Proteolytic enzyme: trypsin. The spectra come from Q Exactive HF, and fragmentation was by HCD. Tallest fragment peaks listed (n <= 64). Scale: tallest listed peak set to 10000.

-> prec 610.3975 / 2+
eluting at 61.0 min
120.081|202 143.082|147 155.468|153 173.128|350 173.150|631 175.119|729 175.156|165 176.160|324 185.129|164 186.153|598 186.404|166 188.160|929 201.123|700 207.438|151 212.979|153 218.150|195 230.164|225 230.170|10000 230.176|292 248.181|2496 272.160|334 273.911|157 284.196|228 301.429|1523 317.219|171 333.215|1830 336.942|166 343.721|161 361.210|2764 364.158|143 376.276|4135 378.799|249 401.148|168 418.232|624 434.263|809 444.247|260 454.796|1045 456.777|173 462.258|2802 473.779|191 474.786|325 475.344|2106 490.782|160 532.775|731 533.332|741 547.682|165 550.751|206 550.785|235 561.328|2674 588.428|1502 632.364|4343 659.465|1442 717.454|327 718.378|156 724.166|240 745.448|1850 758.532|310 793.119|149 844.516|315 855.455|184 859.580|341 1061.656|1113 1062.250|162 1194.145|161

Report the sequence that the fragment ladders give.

Charge 2+ and m/z 610.3975 put the neutral mass of the precursor at 1218.780 Da.

y ladder (C-terminus first), start = water + proton (19.018):
y1 376.276: +357.258 = K(+229.16)
y2 475.344: +99.068 = V
y3 588.428: +113.084 = L/I
y4 659.465: +71.037 = A
y5 758.532: +99.067 = V
y6 859.580: +101.048 = T
Last y ion to whole peptide (MH+): 360.21 = M with the terminal +229.16

Take a proton (1.007) as the start and read the b series from the N-terminus:
b1 361.210: +360.203 = M with the terminal +229.16
b2 462.258: +101.048 = T
b3 561.328: +99.070 = V
b4 632.364: +71.036 = A
b5 745.448: +113.084 = L/I
b6 844.516: +99.068 = V
From the last b ion up to MH+ less water: 357.26 = K(+229.16)

The matching peptide is (tmt)-MTVAIVK(tmt); 1218.778 Da is its calculated mass. Telling L from I takes more than these masses.

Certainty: 0.99
Assigned peaks: 230.170 is tag ion, 632.364 is b4, 376.276 is y1, 462.258 is b2, 361.210 is b1, 561.328 is b3, 475.344 is y2, 745.448 is b5, 333.215 is a1, 588.428 is y3, 659.465 is y4, 434.263 is a2, 533.332 is a3, 201.123 is int TV, 173.128 is int TV-CO, 859.580 is y6, 272.160 is int TVA, 717.454 is a5, 844.516 is b6, 758.532 is y5, 444.247 is b2-H2O, 284.196 is int VAI, 185.129 is int AI